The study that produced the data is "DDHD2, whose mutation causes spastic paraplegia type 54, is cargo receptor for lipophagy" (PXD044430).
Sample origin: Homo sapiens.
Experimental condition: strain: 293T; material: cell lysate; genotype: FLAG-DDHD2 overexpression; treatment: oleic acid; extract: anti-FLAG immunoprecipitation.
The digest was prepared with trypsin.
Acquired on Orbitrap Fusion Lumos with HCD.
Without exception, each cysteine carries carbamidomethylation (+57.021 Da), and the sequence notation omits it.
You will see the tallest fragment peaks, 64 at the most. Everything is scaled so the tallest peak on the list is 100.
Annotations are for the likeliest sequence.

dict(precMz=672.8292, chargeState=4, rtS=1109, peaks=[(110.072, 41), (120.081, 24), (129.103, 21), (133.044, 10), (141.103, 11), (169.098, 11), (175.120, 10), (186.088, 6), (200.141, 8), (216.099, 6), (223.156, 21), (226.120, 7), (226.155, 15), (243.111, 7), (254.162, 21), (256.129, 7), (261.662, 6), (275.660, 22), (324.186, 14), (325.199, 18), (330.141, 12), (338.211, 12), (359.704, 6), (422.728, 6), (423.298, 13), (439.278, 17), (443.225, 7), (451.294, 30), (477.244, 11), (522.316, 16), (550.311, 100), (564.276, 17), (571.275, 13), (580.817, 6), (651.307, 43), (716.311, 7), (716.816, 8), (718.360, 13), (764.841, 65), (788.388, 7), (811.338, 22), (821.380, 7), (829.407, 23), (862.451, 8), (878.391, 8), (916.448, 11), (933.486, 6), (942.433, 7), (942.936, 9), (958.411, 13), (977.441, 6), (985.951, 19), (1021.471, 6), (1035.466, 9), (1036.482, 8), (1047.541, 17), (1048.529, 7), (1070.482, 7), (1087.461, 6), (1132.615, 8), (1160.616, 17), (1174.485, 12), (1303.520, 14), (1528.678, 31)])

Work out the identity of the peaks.
120.081 = immonium F, 133.044 = immonium C(cam), 141.103 = internal PA-CO, 169.098 = internal PA, 175.120 = y(1)+, 186.088 = internal AN, 216.099 = internal NT, 226.120 = internal PQ, 226.155 = internal PK, 243.111 = internal GAN, 254.162 = b(2)+, 256.129 = internal PAS, 275.660 = b(5)++, 324.186 = b(6)++, 325.199 = b(3)+, 330.141 = internal SGAN, 359.704 = b(7)++, 422.728 = b(9)-H2O++, 477.244 = y(4)+, 522.316 = a(5)+, 550.311 = b(5)+, 564.276 = y(5)+, 571.275 = internal PKESE, 580.817 = b(12)++, 651.307 = y(6)+, 716.311 = y(12)++, 716.816 = y(12)++ isotope, 764.841 = y(13)++, 811.338 = y(7)+, 821.380 = y(14)++, 862.451 = b(9)+, 933.486 = b(10)+, 942.433 = y(17)++, 942.936 = y(17)++ isotope, 958.411 = y(8)+, 977.441 = y(18)-NH3++, 985.951 = y(18)++, 1021.471 = y(19)++, 1047.541 = b(11)+, 1087.461 = y(9)+, 1160.616 = b(12)+, 1174.485 = y(10)+, 1303.520 = y(11)+, 1528.678 = y(13)+

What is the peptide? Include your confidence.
{"RPAPQPASGANIPKESEFCSSSNTR": 0.99}

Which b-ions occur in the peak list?
b2, b3, b5, b6, b7, b9, b10, b11 and b12.

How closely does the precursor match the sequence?
The m/z should be 672.8253 in theory, so the error is +5.8 ppm.

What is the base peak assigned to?
The peak at m/z 550.311 belongs to b(5)+, i.e. the first 5 residues (RPAPQ), charge 1+.